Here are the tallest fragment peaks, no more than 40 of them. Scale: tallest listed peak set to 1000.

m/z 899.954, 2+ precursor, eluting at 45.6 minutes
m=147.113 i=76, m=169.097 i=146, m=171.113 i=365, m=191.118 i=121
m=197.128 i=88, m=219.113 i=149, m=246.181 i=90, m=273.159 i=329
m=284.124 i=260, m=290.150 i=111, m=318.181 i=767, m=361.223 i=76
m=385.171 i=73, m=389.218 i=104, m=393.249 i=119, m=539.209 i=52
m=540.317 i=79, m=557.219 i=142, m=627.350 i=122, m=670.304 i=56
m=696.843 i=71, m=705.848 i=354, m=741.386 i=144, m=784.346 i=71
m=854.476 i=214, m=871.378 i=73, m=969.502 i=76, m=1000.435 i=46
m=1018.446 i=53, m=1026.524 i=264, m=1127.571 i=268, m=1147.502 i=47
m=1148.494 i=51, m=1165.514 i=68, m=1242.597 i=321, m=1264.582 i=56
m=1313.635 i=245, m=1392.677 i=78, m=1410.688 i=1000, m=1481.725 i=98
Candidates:
#1 VAFAPADTGDLNSFFVK (99%)
Chemical formula: C84H123N19O25; Protein: FAS1 domain-containing protein (BVRB_9g206520, A0A0J8BLI2); Protein positions: 137-153; Species: Beta vulgaris; Order not shown by the fragments: V1-A2
Labelled peaks: 147.113 (y1), 246.181 (y2), 393.249 (y3), 540.317 (y4), 627.350 (y5), 741.386 (y6), 854.476 (y7), 969.502 (y8), 1026.524 (y9), 1127.571 (y10), 1242.597 (y11), 1313.635 (y12), 1410.688 (y13), 705.848 (y13^2+), 1481.725 (y14), 171.113 (b2), 318.181 (b3), 389.218 (b4), 1392.677 (y13-H2O), 696.843 (y13-H2O^2+), 361.223 (a4), 169.097 (int(AP)), 191.118 (int(AF-CO)), 219.113 (int(AF)), 284.124 (int(PAD)), 290.150 (int(AFA)), 385.171 (int(PADT)), 557.219 (int(PADTGD))

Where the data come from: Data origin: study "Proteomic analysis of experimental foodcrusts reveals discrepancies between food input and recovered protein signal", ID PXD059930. Salmon, beef fat and beetroot were mixed in 20% steps (21 mixtures), cooked repeatedly in ceramic vessels and the charred foodcrust was sampled after the 1st, 5th and 9th cooking and after 52 days of burial. Proteomics tested how well the recovered proteins reflect the food input. This deposit holds a few food reference runs and a foodcrust run. Foodcrust extracted in 6 M GuHCl, reduced/alkylated (TCEP/CAA), SP3 bead clean-up, trypsin digestion, C18 ZipTip desalting; nanoLC C18 on Orbitrap Fusion, positive mode DDA top12, HCD. Digestion: trypsin. Spectra were acquired by HCD fragmentation; the instrument was Orbitrap Fusion.